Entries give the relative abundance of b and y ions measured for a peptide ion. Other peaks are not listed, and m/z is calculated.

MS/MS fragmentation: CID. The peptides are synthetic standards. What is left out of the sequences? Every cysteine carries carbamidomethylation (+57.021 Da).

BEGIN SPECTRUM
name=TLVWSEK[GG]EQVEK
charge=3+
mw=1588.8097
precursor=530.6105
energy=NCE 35
- 188.116	2 "y3++"
- 215.139	15 "b2"
- 276.155	1 "y2"
- 314.207	4 "b3"
- 375.224	1 "y3"
- 437.735	2 "y6++"
- 500.287	2 "b4"
- 502.256	2 "y7++"
- 503.282	2 "y4"
- 545.772	4 "y8++"
- 632.325	3 "y5"
- 638.812	38 "y9++"
- 657.838	1 "b10++"
- 688.346	100 "y10++"
- 744.888	3 "y11++"
- 1090.537	1 "y8"
END SPECTRUM

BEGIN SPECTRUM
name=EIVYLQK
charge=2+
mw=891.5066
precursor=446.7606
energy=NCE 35
- 147.113	14 "y1"
- 243.134	7 "b2"
- 275.171	25 "y2"
- 276.163	7 "y4++"
- 325.697	29 "y5++"
- 342.202	4 "b3"
- 382.239	7 "y6++"
- 388.255	57 "y3"
- 505.266	4 "b4"
- 551.319	100 "y4"
- 618.350	7 "b5"
- 650.387	29 "y5"
- 746.408	11 "b6"
- 763.471	7 "y6"
END SPECTRUM

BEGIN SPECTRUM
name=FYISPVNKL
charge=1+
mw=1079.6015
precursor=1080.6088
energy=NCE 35
- 311.139	7 "b2"
- 374.240	10 "y3"
- 424.223	3 "b3"
- 511.255	8 "b4"
- 570.361	100 "y5"
- 608.308	7 "b5"
- 657.393	72 "y6"
- 707.376	19 "b6"
- 770.477	25 "y7"
- 821.419	17 "b7"
- 933.540	5 "y8"
- 949.514	26 "b8"
END SPECTRUM

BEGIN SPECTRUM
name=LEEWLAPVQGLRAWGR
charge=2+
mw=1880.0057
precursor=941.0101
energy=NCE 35
- 372.177	3 "b3"
- 418.220	3 "y3"
- 472.265	2 "y8++"
- 489.257	9 "y4"
- 521.799	2 "y9++"
- 558.256	10 "b4"
- 570.325	9 "y10++"
- 605.844	9 "y11++"
- 645.358	8 "y5"
- 662.386	5 "y12++"
- 671.340	24 "b5"
- 696.885	3 "b12++"
- 742.377	8 "b6"
- 755.425	88 "y13++"
- 758.442	4 "y6"
- 815.464	5 "y7"
- 819.947	100 "y14++"
- 825.444	8 "b14++"
- 839.430	2 "b7"
- 853.954	8 "b15++"
- 884.468	24 "y15++"
- 1042.590	3 "y9"
- 1066.557	2 "b9"
- 1123.578	27 "b10"
- 1139.643	14 "y10"
- 1210.680	7 "y11"
- 1236.662	1 "b11"
- 1323.764	5 "y12"
- 1392.763	10 "b12"
- 1463.801	4 "b13"
- 1509.844	2 "y13"
- 1638.886	4 "y14"
- 1706.901	8 "b15"
END SPECTRUM

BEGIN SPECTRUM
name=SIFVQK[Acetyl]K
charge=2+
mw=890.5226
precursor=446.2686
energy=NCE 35
- 201.123	25 "b2"
- 317.218	3 "y2"
- 346.211	33 "y5++"
- 348.192	13 "b3"
- 402.753	1 "y6++"
- 544.345	18 "y4"
- 691.414	100 "y5"
- 745.424	2 "b6"
END SPECTRUM

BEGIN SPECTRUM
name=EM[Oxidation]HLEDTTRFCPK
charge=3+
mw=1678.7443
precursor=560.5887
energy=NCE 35
- 244.166	3 "y2"
- 404.710	3 "y6++"
- 414.144	3 "b3"
- 455.234	100 "y7++"
- 487.200	6 "b8++"
- 512.748	30 "y8++"
- 527.228	24 "b4"
- 551.265	76 "y4"
- 577.269	36 "y9++"
- 633.811	45 "y10++"
- 638.785	9 "b10++"
- 702.340	52 "y11++"
- 718.800	3 "b11++"
- 767.327	12 "b12++"
- 771.298	6 "b6"
END SPECTRUM

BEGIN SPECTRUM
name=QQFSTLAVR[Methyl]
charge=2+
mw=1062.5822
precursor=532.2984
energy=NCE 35
- 189.135	35 "y1"
- 257.124	9 "b2"
- 287.190	3 "y5++"
- 288.203	43 "y2"
- 330.706	1 "y6++"
- 359.240	95 "y3"
- 404.193	35 "b3"
- 468.269	4 "y8++"
- 472.324	100 "y4"
- 491.225	7 "b4"
- 573.372	38 "y5"
- 660.404	50 "y6"
- 705.357	1 "b6"
- 776.394	1 "b7"
- 807.472	54 "y7"
- 875.462	5 "b8"
END SPECTRUM

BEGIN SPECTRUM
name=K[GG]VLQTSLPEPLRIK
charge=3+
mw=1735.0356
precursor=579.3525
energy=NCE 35
- 228.152	1 "b3++"
- 313.721	15 "y5++"
- 342.214	8 "b2"
- 378.242	3 "y6++"
- 386.222	1 "b6++"
- 416.298	4 "y3"
- 426.769	100 "y7++"
- 442.764	1 "b7++"
- 455.298	5 "b3"
- 483.311	11 "y8++"
- 491.290	1 "b8++"
- 526.827	3 "y9++"
- 529.382	2 "y4"
- 583.356	1 "b4"
- 626.435	57 "y5"
- 641.380	7 "y11++"
- 684.404	3 "b5"
- 697.922	75 "y12++"
- 738.930	2 "b12++"
- 747.456	7 "y13++"
- 755.477	9 "y6"
- 771.436	17 "b6"
- 795.472	2 "b13++"
- 852.530	66 "y7"
- 884.520	35 "b7"
- 965.614	1 "y8"
- 1110.615	2 "b9"
END SPECTRUM

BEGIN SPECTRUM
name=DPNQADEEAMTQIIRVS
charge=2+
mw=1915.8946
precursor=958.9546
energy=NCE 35
- 361.219	14 "y3"
- 455.188	4 "b4"
- 474.303	10 "y4"
- 509.789	1 "y9++"
- 526.226	8 "b5"
- 587.388	16 "y5"
- 638.832	1 "y11++"
- 641.253	5 "b6"
- 696.345	2 "y12++"
- 715.446	11 "y6"
- 770.295	5 "b7"
- 795.893	4 "y14++"
- 816.494	43 "y7"
- 852.915	10 "y15++"
- 856.899	32 "b15++"
- 899.338	12 "b8"
- 901.441	13 "y16++"
- 906.433	86 "b16++"
- 947.534	10 "y8"
- 970.375	5 "b9"
- 1018.571	16 "y9"
- 1101.415	100 "b10"
- 1147.614	9 "y10"
- 1202.463	9 "b11"
- 1276.657	7 "y11"
- 1330.522	8 "b12"
- 1391.683	15 "y12"
- 1443.606	10 "b13"
- 1462.721	9 "y13"
- 1556.690	14 "b14"
- 1590.779	2 "y14"
END SPECTRUM

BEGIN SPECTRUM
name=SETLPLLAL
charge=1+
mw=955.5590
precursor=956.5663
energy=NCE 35
- 316.223	2 "y3"
- 431.214	1 "b4"
- 526.360	100 "y5"
- 528.266	2 "b5"
- 639.444	6 "y6"
- 641.350	20 "b6"
- 740.492	5 "y7"
- 754.435	70 "b7"
- 825.472	94 "b8"
END SPECTRUM

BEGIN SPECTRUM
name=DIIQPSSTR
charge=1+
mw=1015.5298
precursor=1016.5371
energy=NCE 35
- 547.283	8 "y5"
- 675.342	2 "y6"
- 788.426	4 "y7"
- 901.510	100 "y8"
END SPECTRUM

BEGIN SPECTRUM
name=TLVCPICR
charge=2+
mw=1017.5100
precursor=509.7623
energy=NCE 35
- 175.119	4 "y1"
- 215.139	45 "b2"
- 314.207	30 "b3"
- 335.150	3 "y2"
- 353.162	9 "y5++"
- 402.696	100 "y6++"
- 448.234	2 "y3"
- 459.238	5 "y7++"
- 474.238	24 "b4"
- 545.286	63 "y4"
- 684.375	2 "b6"
- 705.317	99 "y5"
- 804.385	74 "y6"
- 844.406	5 "b7"
END SPECTRUM

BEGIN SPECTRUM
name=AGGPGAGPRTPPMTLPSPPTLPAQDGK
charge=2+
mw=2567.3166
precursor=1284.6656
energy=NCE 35
- 411.199	2 "b6"
- 447.220	2 "y4"
- 518.257	2 "y5"
- 615.310	56 "y6"
- 711.385	2 "y14++"
- 721.374	7 "b9"
- 728.394	8 "y7"
- 729.880	3 "b16++"
- 776.906	2 "y15++"
- 822.422	21 "b10"
- 829.441	4 "y8"
- 870.448	2 "b19++"
- 873.958	1 "y17++"
- 919.474	2 "b11"
- 920.972	2 "b20++"
- 924.482	1 "y18++"
- 926.494	6 "y9"
- 977.514	17 "b21++"
- 1002.533	2 "y19++"
- 1016.527	3 "b12"
- 1023.547	78 "y10"
- 1026.041	3 "b22++"
- 1051.059	10 "y20++"
- 1061.559	5 "b23++"
- 1079.570	22 "y21++"
- 1110.579	6 "y11"
- 1125.589	10 "b24++"
- 1143.599	5 "y23++"
- 1147.568	14 "b13"
- 1183.102	64 "b25++"
- 1192.126	16 "y24++"
- 1207.632	57 "y12"
- 1211.613	16 "b26++"
- 1220.636	39 "y25++"
- 1248.615	23 "b14"
- 1249.147	10 "y26++"
- 1320.716	8 "y13"
- 1361.699	100 "b15"
- 1421.763	8 "y14"
- 1458.752	8 "b16"
- 1545.784	98 "b17"
- 1552.804	2 "y15"
- 1642.837	2 "b18"
- 1649.857	3 "y16"
- 1739.890	2 "b19"
- 1746.909	22 "y17"
- 1840.937	15 "b20"
- 1847.957	5 "y18"
- 1954.021	95 "b21"
END SPECTRUM

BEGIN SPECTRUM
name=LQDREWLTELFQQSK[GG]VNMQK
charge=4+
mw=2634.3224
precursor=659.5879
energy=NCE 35
- 203.610	1 "y3++"
- 242.150	6 "b2"
- 257.143	1 "b4++"
- 260.631	5 "y4++"
- 275.171	3 "y2"
- 287.825	2 "y6+++"
- 310.165	3 "y5++"
- 357.177	6 "b3"
- 359.522	3 "y8+++"
- 402.208	2 "y9+++"
- 406.212	9 "y3"
- 414.704	13 "b6++"
- 431.234	10 "y6++"
- 451.231	7 "y10+++"
- 471.246	37 "b7++"
- 474.750	8 "y7++"
- 488.926	6 "y11+++"
- 513.278	14 "b4"
- 520.255	24 "y4"
- 521.769	24 "b8++"
- 531.940	7 "y12+++"
- 538.779	7 "y8++"
- 565.622	49 "y13+++"
- 586.291	44 "b9++"
- 602.809	24 "y9++"
- 603.317	22 "y14+++"
- 619.323	35 "y5"
- 642.321	61 "b5"
- 665.344	3 "y15+++"
- 673.009	5 "b15+++"
- 676.343	41 "y10++"
- 708.358	8 "y16+++"
- 716.367	14 "b11++"
- 732.885	70 "y11++"
- 744.047	6 "b17+++"
- 760.392	11 "y17+++"
- 780.396	7 "b12++"
- 787.727	12 "b18+++"
- 797.406	71 "y12++"
- 798.734	83 "y18+++"
- 828.400	32 "b6"
- 830.413	8 "b19+++"
- 841.420	43 "y19+++"
- 844.426	11 "b13++"
- 847.930	100 "y13++"
- 861.461	12 "y6"
- 887.942	9 "b14++"
- 904.472	29 "y14++"
- 941.484	26 "b7"
- 948.493	11 "y7"
- 997.512	3 "y15++"
- 1009.010	7 "b15++"
- 1042.532	6 "b8"
- 1058.545	5 "b16++"
- 1076.552	6 "y8"
- 1115.566	2 "b17++"
- 1171.574	5 "b9"
- 1204.610	1 "y9"
END SPECTRUM